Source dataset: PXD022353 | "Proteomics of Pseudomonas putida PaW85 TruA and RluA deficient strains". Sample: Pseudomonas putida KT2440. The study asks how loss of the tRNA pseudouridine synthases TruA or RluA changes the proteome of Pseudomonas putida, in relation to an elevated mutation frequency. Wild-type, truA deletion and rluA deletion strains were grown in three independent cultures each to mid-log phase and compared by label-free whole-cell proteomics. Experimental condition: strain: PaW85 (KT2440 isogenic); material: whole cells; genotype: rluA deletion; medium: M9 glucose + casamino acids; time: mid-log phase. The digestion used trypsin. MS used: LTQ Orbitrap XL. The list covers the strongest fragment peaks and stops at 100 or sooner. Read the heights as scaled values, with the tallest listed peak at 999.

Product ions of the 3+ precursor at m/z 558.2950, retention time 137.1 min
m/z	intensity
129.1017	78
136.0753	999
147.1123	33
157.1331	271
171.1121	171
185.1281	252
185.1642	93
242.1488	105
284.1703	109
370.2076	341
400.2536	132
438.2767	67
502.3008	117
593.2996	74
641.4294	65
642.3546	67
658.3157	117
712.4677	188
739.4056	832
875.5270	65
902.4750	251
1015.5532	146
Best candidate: LAAGDMVLYPGTSLHK
Probability correct: 90%
Formula: C75H121N19O22S
Theoretical neutral mass: 1671.8654 Da
Precursor error: -1.3 ppm
Matched intensity: 78%
Backbone bonds with an ion: 7 of 15
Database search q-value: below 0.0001
Species: Pseudomonas putida
Precursor neutral mass: 1671.863 Da
Ions assigned: 129.1017 y1-18; 136.0753 immonium Y; 147.1123 y1; 157.1331 a2; 185.1281 b2; 284.1703 y2; 370.2076 y7(2+); 593.2996 int. PGTSLH; 642.3546 y6; 658.3157 b7; 739.4056 y7; 902.4750 y8; 1015.5532 y9